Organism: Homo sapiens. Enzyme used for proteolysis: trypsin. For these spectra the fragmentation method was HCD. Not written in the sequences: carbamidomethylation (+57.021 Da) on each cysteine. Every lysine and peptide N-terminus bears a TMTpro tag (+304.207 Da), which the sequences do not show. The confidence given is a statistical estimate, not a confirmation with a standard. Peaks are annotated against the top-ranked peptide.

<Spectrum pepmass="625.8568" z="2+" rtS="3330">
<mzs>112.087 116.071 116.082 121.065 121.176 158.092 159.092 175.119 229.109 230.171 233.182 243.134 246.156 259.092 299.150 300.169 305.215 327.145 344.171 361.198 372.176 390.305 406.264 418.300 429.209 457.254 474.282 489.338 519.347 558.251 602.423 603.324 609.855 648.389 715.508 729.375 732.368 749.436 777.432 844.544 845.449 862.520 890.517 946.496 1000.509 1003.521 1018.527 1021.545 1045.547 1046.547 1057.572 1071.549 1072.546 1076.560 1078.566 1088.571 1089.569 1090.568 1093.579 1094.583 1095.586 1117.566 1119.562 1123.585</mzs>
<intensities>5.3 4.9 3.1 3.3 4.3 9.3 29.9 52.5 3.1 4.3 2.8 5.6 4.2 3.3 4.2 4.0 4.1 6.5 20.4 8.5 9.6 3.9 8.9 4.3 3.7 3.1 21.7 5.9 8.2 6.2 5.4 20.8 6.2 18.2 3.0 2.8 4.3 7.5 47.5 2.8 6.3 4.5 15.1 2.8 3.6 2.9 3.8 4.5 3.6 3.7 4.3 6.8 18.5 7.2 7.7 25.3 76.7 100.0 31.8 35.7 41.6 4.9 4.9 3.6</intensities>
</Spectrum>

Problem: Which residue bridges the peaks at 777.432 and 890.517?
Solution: Gap: 113.085 | Match: leucine or isoleucine (L/I) | Residue mass: 113.084

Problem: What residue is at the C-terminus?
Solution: Residue: arginine (R).

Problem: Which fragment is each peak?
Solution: 175.119 y1, 361.198 y2, 474.282 y3, 603.324 y4, 732.368 y5, 845.449 y6, 406.264 b1, 519.347 b2, 648.389 b3, 777.432 b4, 890.517 b5, 158.092 y1-NH3, 344.171 y2-NH3, 457.254 y3-NH3, 749.436 a4, 862.520 a5, 372.176 int. LEE, 112.087 imm. R-NH3, 159.092 imm. W, 305.215 whole tag

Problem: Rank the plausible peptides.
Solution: TLEEIWR 99%